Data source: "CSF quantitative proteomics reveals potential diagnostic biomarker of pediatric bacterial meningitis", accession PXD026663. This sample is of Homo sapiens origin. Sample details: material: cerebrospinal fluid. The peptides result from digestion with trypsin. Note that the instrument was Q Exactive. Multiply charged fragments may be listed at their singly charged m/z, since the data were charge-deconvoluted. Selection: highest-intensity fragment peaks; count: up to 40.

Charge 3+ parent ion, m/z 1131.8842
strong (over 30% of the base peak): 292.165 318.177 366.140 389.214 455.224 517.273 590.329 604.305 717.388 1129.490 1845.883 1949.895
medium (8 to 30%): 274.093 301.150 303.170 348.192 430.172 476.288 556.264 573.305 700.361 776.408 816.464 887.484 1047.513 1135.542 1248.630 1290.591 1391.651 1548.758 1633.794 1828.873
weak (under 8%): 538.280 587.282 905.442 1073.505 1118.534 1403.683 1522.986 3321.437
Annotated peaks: y3 +NGK 318.177; y4 +A 389.214; y6 +GA 517.273; y7 +S 604.305; y8 +L 717.388; y9 +V 816.464; y10 +A 887.484; y11 +C(cam) 1047.513; y13 +EN 1290.591; y14 +T 1391.651; y17 +GGK 1633.794; y19 +PD 1845.883; y22++ +TAQ 1073.505; b3 +IAY 348.192; b4 +K 476.288; b5 +N 590.329; b6 +W 776.408; b7 +E 905.442; b9 +TE 1135.542; b10 +I 1248.630; b13 +TAQ 1548.758; y3-NH3 301.150; y7-NH3 587.282; y8-NH3 700.361; y19-NH3 1828.873; b5-NH3 573.305; b9-NH3 1118.534; b12-NH3 1403.683; internal YK 292.165; internal NWE 430.172; internal PDGGK 455.224
Suggested sequence: IAYKNWETEITAQPDGGKTENC(cam)AVLSGAANGK - 99%
Modifications: carbamidomethylation on C22 | Matched intensity: 85% | Cleavages seen: 19 of 31 | Protein match: Tetranectin (CLEC3B, P05452) | Location: 152-183